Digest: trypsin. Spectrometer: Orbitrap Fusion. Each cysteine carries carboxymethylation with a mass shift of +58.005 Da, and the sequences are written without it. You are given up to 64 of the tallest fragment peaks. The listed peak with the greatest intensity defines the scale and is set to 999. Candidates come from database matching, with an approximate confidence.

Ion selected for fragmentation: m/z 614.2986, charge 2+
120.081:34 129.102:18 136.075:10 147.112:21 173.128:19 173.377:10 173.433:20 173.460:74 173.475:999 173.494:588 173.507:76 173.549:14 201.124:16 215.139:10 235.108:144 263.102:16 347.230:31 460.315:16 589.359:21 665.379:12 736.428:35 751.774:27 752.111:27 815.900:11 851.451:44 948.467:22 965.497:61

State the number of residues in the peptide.
Peptide length = 10 residues.

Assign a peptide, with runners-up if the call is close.
DFNDFEITVK (firm)

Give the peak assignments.
a2 (235.108) | y8 (965.497) | y7 (851.451) | y6 (736.428) | imm(F) (120.081) | y3 (347.230) | y8-NH3 (948.467) | y5 (589.359) | y1 (147.112) | y1-H2O (129.102) | b2 (263.102) | y4 (460.315)

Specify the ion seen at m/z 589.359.
Peak at m/z 589.359, assigned y5: the last 5 residues (EITVK), charge 1+.

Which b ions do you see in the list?
b2.

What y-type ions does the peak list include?
y1, y3, y4, y5, y6, y7 and y8.

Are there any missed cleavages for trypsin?
None were missed.